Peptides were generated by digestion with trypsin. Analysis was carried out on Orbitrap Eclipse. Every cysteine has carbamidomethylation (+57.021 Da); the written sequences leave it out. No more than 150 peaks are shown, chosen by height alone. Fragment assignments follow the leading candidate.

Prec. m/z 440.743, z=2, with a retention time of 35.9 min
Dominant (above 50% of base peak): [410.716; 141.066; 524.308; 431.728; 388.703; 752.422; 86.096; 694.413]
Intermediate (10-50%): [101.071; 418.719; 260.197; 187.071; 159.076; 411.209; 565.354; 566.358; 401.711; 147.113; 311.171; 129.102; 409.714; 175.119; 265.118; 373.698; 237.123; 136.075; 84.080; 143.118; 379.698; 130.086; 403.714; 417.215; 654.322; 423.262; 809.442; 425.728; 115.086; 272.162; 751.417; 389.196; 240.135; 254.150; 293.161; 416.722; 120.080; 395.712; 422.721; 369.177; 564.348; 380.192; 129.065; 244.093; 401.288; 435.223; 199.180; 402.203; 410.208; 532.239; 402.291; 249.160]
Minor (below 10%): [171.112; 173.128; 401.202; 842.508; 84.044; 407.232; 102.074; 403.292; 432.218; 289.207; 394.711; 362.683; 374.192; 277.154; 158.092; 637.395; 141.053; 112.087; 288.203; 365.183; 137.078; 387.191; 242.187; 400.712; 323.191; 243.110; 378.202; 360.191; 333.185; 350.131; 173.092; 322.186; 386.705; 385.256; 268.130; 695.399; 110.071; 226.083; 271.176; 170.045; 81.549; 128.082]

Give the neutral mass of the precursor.
The expression (m/z − 1.00728) × 2 evaluates to 879.471 Da.

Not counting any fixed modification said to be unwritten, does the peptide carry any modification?
Yes, it has deamidation on N2.

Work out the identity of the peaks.
84.080	imm. K-NH3
86.096	imm. L/I
129.102	y1-H2O
130.086	y1-NH3
136.075	imm. Y
137.078	imm. Y M+1
147.113	y1
159.076	a2
170.045	b2-NH3
187.071	b2
226.083	b3-H2O
242.187	y2-H2O
244.093	b3
254.150	internal GIT-H2O
260.197	y2
272.162	internal GIT
360.191	internal ITY-H2O
378.202	internal ITY
423.262	y3
435.223	internal GITY
524.308	y4
637.395	y5
694.413	y6
809.442	y7

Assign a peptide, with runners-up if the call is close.
AN(deam)GITYLK, probability 99%

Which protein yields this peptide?
Clp R domain-containing protein (KIW84_013161, A0A9D5BJM7, Pisum sativum), residues 143 to 150.

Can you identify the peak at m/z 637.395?
The peak at m/z 637.395 is y5: the last 5 residues (ITYLK), charge 1+.

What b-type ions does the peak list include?
b2 and b3.

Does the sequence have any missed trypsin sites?
Zero.